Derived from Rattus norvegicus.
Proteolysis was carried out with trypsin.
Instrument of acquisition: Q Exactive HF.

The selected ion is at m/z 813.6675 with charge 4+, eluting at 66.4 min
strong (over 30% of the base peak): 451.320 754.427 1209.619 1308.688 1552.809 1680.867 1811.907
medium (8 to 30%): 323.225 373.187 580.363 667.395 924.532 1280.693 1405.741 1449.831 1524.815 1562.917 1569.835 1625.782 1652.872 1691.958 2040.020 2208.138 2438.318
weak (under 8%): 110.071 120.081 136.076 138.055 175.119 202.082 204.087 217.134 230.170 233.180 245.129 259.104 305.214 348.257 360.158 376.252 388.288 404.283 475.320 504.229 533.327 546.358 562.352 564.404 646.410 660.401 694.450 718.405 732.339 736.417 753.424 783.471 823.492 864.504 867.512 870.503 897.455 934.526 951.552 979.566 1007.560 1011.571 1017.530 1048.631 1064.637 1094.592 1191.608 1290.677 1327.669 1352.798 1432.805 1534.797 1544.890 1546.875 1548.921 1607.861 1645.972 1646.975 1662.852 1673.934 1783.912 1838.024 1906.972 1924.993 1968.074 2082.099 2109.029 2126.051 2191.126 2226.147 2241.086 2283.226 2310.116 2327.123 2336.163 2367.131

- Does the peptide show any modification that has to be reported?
  Reportable modification: yes; a TMTpro tag on the N-terminus and a TMTpro tag on K24.

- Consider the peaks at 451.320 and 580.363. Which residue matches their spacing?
  They sit 129.043 apart, and that matches glutamate (E) (residue mass 129.043).

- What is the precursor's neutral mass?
  3250.641 Da, from (m/z − 1.00728) × 4.

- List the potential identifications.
  [+304.2071]-VELHSHSDVPFQMLDSNSGLSSEK[+304.2071] - 99%

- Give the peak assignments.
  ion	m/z
y1	451.32
y2	580.36
y3	667.40
y4	754.43
y5	867.51
y6	924.53
y7	1011.57
y10	1327.67
b1	404.28
b2	533.33
b3	646.41
b4	783.47
b5	870.50
b6	1007.56
b7	1094.59
b8	1209.62
b9	1308.69
b10	1405.74
b11	1552.81
b12	1680.87
b13	1811.91
b14	1924.99
b15	2040.02
b17	2241.09
y2-H2O	562.35
y4-H2O	736.42
b8-H2O	1191.61
b9-H2O	1290.68
b11-H2O	1534.80
b12-H2O	1662.85
b13-H2O++	897.46
b14-H2O	1906.97
b16-H2O	2109.03
b18-H2O	2310.12
b19-H2O	2367.13
a6	979.57
a9	1280.69
a11	1524.82
a12	1652.87
a13	1783.91
int(SN)	202.08
int(PF-CO)	217.13
int(PF)	245.13
int(NSG)	259.10
int(MLD)	360.16
int(PFQ)	373.19
int(PFQM)	504.23
int(PFQMLD)	732.34
H immonium	110.07
F immonium	120.08
intact tag	305.21

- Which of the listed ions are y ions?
  y1, y2, y3, y4, y5, y6, y7 and y10.

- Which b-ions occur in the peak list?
  b1, b2, b3, b4, b5, b6, b7, b8, b9, b10, b11, b12, b13, b14, b15 and b17.

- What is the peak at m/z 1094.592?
  m/z 1094.592 is labelled b7, which refers to the first 7 residues (VELHSHS), charge 1+.

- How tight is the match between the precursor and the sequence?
  Taking 813.6679 as the calculated m/z, the error equals -0.5 ppm.